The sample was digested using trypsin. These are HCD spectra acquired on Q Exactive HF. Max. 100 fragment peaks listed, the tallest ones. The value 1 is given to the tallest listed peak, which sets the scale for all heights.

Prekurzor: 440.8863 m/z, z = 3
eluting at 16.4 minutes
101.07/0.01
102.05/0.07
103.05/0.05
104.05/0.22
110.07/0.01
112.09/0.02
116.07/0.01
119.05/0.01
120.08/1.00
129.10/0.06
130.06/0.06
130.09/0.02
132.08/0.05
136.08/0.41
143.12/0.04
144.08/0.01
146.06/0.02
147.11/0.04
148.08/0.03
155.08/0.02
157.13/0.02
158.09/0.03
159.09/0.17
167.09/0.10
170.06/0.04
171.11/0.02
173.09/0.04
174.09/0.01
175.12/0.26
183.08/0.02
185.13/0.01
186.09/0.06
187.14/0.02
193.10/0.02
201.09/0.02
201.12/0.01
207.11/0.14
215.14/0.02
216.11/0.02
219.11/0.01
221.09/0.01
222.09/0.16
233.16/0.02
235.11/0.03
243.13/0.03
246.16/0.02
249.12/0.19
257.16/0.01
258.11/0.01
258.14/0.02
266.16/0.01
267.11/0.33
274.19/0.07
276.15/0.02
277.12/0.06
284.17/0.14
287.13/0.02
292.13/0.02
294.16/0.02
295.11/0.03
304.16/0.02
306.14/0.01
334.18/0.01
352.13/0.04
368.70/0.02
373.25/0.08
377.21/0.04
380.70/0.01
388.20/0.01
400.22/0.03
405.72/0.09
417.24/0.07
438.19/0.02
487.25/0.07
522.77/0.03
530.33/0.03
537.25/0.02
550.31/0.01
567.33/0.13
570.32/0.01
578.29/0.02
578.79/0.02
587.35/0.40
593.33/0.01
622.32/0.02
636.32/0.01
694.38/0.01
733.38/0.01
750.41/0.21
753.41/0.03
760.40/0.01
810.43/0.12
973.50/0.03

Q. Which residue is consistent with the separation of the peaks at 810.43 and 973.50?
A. Subtraction gives 163.07, which matches the residue mass of tyrosine (Y) (163.06).

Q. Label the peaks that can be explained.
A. 175.12 (y1 +R), 274.19 (y2 +V), 373.25 (y3 +V), 567.33 (y4 +H(+57.02)), 284.17 (y4++), 753.41 (y5 +W), 377.21 (y5++), 810.43 (y6 +G), 405.72 (y6++), 973.50 (y7 +Y), 487.25 (y7++), 522.77 (y8++ +A), 277.12 (b2 +FE), 158.09 (y1-NH3), 257.16 (y2-NH3), 550.31 (y4-NH3), 368.70 (y5-NH3++), 578.29 (y9-H2O++), 249.12 (a2), 173.09 (internal EA-CO), 183.08 (internal EA-H2O), 193.10 (internal YG-CO), 201.09 (internal EA), 207.11 (internal AY-CO), 221.09 (internal YG), 235.11 (internal AY), 266.16 (internal H(+57.02)V-CO), 292.13 (internal AYG), 294.16 (internal H(+57.02)V), 438.19 (internal GWH(+57.02)), 537.25 (internal GWH(+57.02)V), 102.05 (immonium E), 110.07 (immonium H), 112.09 (immonium R-NH3), 120.08 (immonium F), 136.08 (immonium Y), 159.09 (immonium W), 578.79 (y9-H2O++ isotope)

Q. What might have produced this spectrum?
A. FEAYGWH(+57.02)VVR
P(correct): 90%

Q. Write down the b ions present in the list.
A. b2.

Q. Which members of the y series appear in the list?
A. y1, y2, y3, y4, y5, y6, y7 and y8.